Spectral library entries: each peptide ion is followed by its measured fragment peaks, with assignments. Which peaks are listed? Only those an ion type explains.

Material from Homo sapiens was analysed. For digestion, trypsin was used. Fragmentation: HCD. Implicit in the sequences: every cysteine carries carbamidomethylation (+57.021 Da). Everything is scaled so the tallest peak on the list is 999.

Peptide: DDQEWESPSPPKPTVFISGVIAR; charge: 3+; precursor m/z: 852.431
101.071	188 [imm(Q)]
102.055	62 [imm(E)]
120.081	153 [imm(F)]
129.102	239 [int(GV-CO)]
157.097	83 [int(GV)]
159.091	168 [imm(W)]
167.081	59 [int(SP-H2O)]
175.119	129 [y1]
185.092	111 [int(SP)]
201.124	44 [int(TV)]
203.066	103 [a2]
226.155	287 [int(PK)]
231.061	208 [b2]
240.098	53 [int(QE-H2O)]
244.092	160 [int(DQ)]
258.108	154 [int(QE)]
298.119	77 [int(EW-H2O)]
316.129	89 [int(EW)]
323.207	517 [int(PPK)]
359.118	183 [b3]
403.162	47 [int(WES)]
488.162	215 [b4]
515.330	103 [y5]
602.362	278 [y6]
620.376	47 [int(PPKPTV)]
644.394	55 [y12++]
674.241	48 [b5]
715.446	162 [y7]
741.444	999 [y14++]
784.957	56 [y15++]
833.485	85 [y16++]
862.514	260 [y8]
877.001	182 [y17++]
932.521	47 [y18-H2O++]
941.526	91 [y18++]
961.586	88 [y9]
1034.564	109 [y19++]
1062.636	61 [y10]
1159.682	731 [y11]
1287.779	63 [y12]
1384.830	151 [y13]
1481.883	85 [y14]
Conf.: secure, 99%

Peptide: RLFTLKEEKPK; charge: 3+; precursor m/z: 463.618
129.103	999 [y1-H2O]
129.113	33 [a1]
226.157	156 [y2-H2O]
244.168	318 [y2]
270.195	28 [b2]
306.673	38 [y5-H2O++]
370.723	76 [y6-H2O++]
372.264	40 [y3]
379.727	42 [y6++]
417.265	102 [b3]
435.768	84 [b7-H2O++]
444.771	44 [b7++]
457.614	549 [p-H2O+++]
457.947	573 [p-NH3+++]
483.295	31 [y4-H2O]
500.301	133 [b4-H2O]
501.307	154 [y4]
515.286	39 [int(KEEK)]
518.313	449 [b4]
564.339	31 [b9-H2O++]
573.342	274 [b9++]
603.400	283 [a5]
612.343	156 [y5-H2O]
613.358	38 [b10-NH3++]
621.870	45 [b10++]
630.353	376 [y5]
631.400	499 [b5]
758.449	181 [y6]
888.542	33 [b7]
1017.581	71 [b8]
Conf.: secure, 99%

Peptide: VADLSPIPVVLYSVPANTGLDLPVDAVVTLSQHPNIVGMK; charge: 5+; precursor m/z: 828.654
136.076	647 [imm(Y)]
141.102	202 [int(PA-CO)]
143.118	294 [a2]
169.097	235 [int(PA)]
169.133	567 [int(PV-CO)]
171.113	349 [b2]
197.128	513 [int(PV)]
201.123	246 [int(LS)]
283.140	469 [int(PAN)]
286.139	995 [b3]
296.196	415 [int(PVV)]
312.155	570 [int(PVD)]
335.175	361 [y3]
371.228	262 [a4]
383.191	432 [int(PVDA)]
384.189	244 [int(PANT)]
387.186	158 [int(ADLS)]
399.223	199 [b4]
409.281	276 [int(IPVV)]
434.243	236 [y4]
468.243	288 [b5-H2O]
482.258	354 [int(PVDAV)]
486.256	424 [b5]
572.344	205 [int(PVVLY)]
581.330	238 [int(PVDAVV)]
583.307	213 [b6]
619.421	143 [int(PIPVVL)]
635.679	205 [y18+++]
662.855	180 [y12++]
678.379	210 [b7-H2O]
696.392	589 [b7]
712.388	276 [y13++]
758.422	999 [y7]
854.956	263 [y16++]
892.513	477 [b9]
895.482	438 [y8]
896.145	162 [y26+++]
953.016	824 [y18++]
991.581	610 [b10]
1009.556	178 [y19++]
1067.076	162 [y20++]
1067.572	234 [y20++ isotope]
1104.664	230 [b11]
1110.573	479 [y10]
1223.653	160 [y11]
1324.706	347 [y12]
1423.769	234 [y13]
Conf.: secure, 99%